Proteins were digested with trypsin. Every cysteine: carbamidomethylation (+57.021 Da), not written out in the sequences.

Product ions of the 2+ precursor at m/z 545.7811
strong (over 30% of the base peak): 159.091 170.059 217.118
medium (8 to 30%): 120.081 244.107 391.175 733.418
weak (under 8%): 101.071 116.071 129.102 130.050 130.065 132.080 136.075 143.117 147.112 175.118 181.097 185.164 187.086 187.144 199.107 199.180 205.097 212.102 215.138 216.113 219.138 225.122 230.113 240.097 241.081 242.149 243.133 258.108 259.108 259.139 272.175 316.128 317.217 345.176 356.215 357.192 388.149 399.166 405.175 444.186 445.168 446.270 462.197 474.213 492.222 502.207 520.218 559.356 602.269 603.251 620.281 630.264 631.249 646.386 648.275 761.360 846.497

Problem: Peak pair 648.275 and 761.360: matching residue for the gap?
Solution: A residue mass of 113.084, that of leucine or isoleucine (L/I), matches the observed gap of 113.085.

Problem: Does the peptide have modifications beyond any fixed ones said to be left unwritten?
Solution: No modifications to list.

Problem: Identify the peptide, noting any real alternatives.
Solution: QEFGWIIPT - strong, 90%; QEFGWILPT - very weak, 5%

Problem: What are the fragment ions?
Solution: y(2) = 217.118; b(2) = 258.108; b(3) = 405.175; b(4) = 462.197; b(5) = 648.275; b(6) = 761.360; y(2)-H2O = 199.107; b(2)-H2O = 240.097; b(2)-NH3 = 241.081; b(3)-NH3 = 388.149; b(4)-H2O = 444.186; b(4)-NH3 = 445.168; b(5)-H2O = 630.264; b(5)-NH3 = 631.249; a(1) = 101.071; a(2) = 230.113; a(5) = 620.281; internal FG = 205.097; internal GW-CO = 216.113; internal GW = 244.107; internal GWI = 357.192; internal FGW = 391.175; internal EFGW = 520.218; imm F = 120.081; imm W = 159.091